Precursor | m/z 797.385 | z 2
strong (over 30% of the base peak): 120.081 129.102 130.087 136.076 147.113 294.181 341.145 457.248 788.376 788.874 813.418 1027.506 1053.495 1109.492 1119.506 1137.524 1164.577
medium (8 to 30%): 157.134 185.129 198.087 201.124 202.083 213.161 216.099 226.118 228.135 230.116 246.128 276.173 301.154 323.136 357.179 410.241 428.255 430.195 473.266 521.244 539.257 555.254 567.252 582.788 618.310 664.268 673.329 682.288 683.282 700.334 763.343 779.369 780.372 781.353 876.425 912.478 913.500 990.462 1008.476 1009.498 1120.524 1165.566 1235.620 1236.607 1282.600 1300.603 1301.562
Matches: not identified

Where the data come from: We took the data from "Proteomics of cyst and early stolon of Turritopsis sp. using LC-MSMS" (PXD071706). Recorded for this sample: organism: Turritopsis sp; material: early stolon; treatment: mechanical injury. The protease here was trypsin. The instrument in this experiment was LTQ Orbitrap; ions were fragmented by HCD.